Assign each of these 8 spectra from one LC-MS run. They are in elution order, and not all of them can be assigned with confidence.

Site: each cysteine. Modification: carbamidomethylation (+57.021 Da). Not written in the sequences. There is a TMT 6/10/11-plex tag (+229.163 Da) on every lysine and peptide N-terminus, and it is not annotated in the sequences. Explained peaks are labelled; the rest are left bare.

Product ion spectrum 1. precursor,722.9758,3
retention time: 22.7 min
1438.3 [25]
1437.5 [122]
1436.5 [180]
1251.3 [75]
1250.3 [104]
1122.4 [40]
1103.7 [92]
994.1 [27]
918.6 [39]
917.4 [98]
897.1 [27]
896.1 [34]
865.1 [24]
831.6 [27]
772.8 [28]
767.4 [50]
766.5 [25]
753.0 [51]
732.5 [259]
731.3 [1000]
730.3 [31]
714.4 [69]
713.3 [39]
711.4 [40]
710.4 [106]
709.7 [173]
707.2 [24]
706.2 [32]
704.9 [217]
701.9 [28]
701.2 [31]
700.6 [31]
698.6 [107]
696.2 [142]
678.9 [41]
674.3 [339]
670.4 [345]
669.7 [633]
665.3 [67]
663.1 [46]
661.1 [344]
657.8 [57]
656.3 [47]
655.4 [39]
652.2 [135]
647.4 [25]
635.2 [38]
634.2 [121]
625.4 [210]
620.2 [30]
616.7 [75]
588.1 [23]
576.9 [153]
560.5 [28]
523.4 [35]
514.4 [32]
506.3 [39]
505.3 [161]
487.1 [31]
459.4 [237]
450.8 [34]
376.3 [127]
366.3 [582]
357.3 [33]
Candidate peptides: unknown

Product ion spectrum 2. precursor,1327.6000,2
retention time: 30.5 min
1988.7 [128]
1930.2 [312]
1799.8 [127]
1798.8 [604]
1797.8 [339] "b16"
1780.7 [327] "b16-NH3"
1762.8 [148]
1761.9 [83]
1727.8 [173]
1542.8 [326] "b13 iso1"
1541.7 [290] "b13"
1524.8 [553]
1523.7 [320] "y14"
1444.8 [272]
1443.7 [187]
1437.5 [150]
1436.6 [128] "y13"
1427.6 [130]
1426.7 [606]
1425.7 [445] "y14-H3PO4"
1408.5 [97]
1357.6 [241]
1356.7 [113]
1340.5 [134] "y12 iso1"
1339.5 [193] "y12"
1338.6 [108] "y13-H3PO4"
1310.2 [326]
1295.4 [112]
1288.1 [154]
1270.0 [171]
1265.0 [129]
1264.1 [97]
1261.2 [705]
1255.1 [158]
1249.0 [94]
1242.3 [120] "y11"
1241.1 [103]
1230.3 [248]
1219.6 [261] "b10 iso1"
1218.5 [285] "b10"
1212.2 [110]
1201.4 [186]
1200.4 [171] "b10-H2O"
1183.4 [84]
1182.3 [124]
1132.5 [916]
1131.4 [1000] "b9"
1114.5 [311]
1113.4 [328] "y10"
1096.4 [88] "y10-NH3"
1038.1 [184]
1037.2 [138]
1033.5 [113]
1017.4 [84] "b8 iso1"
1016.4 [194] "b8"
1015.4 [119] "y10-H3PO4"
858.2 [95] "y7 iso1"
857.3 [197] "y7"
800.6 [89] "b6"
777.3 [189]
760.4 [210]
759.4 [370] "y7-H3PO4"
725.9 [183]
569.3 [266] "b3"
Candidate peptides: {"PLEGSSSEDSPPEGQAPPSHS(+79.97)PR": "80%", "PLEGSSSEDSPPEGQAPPS(+79.97)HSPR": "20%"}
The site of the modification is ambiguous.

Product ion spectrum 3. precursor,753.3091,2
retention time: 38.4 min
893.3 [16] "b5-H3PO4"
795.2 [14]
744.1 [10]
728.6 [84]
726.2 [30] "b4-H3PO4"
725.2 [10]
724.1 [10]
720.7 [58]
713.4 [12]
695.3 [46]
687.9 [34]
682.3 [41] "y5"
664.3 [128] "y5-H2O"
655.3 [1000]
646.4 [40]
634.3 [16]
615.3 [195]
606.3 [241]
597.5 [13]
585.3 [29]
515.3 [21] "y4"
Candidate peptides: {"S(+79.97)FS(+79.97)IS(+79.97)PSRR": "65%", "S(+79.97)FSIS(+79.97)PS(+79.97)RR": "10%"}
The site of the modification is ambiguous.

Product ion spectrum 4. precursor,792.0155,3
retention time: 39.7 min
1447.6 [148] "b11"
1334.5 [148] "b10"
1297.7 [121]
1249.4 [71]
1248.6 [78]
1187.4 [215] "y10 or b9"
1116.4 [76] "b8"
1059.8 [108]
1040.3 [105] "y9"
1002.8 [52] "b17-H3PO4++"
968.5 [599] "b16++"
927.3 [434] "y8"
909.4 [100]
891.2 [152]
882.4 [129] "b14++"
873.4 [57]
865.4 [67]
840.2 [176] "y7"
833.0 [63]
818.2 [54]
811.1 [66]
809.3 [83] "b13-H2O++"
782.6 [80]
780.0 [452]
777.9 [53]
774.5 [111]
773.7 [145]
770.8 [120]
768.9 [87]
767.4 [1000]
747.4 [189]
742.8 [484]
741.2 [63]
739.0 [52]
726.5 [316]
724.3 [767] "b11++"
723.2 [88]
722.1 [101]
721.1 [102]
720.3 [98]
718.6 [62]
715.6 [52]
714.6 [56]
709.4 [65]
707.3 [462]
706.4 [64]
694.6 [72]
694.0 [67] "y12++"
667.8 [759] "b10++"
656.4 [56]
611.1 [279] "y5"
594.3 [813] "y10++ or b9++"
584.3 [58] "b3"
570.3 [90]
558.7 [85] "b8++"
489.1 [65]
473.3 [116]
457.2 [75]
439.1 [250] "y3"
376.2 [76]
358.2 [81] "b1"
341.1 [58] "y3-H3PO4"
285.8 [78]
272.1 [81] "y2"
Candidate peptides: {"QPEDDSSQAFISTQN(+0.98)GS(+79.97)PR": "90%"}

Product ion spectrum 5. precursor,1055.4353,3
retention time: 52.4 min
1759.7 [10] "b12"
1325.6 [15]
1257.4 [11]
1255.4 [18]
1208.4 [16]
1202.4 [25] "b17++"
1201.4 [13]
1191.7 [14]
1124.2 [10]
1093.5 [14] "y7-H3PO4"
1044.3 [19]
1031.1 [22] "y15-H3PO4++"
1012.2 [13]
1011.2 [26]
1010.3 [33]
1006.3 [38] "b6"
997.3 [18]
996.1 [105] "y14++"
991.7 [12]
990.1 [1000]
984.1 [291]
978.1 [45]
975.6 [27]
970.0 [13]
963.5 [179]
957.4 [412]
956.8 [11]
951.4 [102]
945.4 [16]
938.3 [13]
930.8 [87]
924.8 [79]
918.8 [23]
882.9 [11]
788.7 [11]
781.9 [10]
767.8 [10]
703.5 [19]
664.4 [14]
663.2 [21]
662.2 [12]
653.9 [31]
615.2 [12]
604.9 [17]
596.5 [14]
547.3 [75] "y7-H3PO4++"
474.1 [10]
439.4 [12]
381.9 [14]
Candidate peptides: {"QTRS(+79.97)S(+79.97)GS(+79.97)ETEQVVDFS(+79.97)DRETK": "45%", "QTRS(+79.97)S(+79.97)GS(+79.97)ETEQVVDFSDRET(+79.97)K": "15%", "QT(+79.97)RS(+79.97)SGS(+79.97)ETEQVVDFS(+79.97)DRETK": "10%", "QT(+79.97)RSS(+79.97)GS(+79.97)ETEQVVDFS(+79.97)DRETK": "5%"}
The site of the modification is ambiguous.

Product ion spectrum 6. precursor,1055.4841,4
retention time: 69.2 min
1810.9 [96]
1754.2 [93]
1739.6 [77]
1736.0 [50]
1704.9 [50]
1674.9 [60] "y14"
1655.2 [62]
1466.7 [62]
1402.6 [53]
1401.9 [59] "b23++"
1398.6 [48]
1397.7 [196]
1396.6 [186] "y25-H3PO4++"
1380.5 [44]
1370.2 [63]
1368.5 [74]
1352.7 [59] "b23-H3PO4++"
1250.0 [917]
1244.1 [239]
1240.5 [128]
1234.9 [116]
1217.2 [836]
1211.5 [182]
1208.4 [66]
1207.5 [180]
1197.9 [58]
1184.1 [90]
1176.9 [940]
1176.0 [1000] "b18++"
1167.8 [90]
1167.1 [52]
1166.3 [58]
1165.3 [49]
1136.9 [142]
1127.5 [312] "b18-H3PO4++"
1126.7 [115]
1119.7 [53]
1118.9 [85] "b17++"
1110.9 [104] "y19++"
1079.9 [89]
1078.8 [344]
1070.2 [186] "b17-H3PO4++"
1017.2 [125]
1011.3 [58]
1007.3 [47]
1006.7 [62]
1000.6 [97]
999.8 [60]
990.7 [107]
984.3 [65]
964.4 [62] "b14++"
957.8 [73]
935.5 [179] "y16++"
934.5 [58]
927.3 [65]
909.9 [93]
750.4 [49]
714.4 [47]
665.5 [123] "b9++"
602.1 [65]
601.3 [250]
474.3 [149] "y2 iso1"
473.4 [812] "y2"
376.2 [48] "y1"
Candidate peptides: {"DLDENEVERPEEENAS(+79.97)ANPPSGIEDETAENGVPK": "80%", "DLDENEVERPEEENASANPPS(+79.97)GIEDETAENGVPK": "5%"}
The site of the modification is ambiguous.

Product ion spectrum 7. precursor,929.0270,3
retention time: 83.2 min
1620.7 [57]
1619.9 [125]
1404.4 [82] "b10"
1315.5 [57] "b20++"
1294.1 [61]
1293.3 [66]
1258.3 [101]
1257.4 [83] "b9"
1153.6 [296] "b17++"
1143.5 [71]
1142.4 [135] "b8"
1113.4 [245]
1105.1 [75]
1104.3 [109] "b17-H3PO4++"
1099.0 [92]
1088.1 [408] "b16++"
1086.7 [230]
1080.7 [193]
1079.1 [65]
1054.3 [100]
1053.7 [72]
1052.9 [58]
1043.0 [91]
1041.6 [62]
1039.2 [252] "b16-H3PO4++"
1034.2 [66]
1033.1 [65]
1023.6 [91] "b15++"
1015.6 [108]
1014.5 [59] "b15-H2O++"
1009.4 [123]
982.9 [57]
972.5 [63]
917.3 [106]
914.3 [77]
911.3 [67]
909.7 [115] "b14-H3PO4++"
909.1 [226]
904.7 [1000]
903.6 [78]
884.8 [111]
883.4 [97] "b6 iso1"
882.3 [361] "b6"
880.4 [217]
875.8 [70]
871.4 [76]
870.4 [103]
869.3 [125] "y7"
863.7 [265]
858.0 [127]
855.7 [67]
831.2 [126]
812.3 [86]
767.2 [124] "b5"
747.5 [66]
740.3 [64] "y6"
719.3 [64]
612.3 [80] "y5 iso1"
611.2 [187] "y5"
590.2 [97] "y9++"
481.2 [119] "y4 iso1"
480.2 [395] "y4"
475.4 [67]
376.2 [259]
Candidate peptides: {"DGDSYDPYDFSDT(+79.97)EEEMPQVH": "55%", "DGDSYDPYDFS(+79.97)DTEEEMPQVH": "45%"}
The site of the modification is ambiguous.

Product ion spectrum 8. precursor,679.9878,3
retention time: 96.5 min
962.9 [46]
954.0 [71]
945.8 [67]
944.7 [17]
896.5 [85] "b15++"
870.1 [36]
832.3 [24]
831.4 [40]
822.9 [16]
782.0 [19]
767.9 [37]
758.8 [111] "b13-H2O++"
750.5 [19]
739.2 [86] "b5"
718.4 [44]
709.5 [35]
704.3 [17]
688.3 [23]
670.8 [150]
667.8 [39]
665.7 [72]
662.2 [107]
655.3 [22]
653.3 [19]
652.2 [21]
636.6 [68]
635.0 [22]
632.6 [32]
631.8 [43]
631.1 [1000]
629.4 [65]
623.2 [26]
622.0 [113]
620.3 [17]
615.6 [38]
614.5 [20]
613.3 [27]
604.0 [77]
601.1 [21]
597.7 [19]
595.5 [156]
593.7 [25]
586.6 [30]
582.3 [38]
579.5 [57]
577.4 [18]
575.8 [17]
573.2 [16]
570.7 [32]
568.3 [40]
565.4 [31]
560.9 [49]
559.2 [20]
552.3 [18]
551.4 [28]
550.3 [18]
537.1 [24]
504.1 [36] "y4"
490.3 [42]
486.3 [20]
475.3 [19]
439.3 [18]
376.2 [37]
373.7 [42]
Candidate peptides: {"SSS(+79.97)PAPADIAQTVQEDL": "60%", "SS(+79.97)SPAPADIAQTVQEDL": "10%", "S(+79.97)SSPAPADIAQTVQEDL": "5%"}
The site of the modification is ambiguous.

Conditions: Species: Homo sapiens. Sample details: strain: HEK293T; material: cells; extract: phosphopeptide enrichment (Fe-NTA); fraction: 2. The digest was prepared with trypsin. Acquired on Orbitrap Fusion Lumos with CID. Fragment tolerance: 0.5 m/z.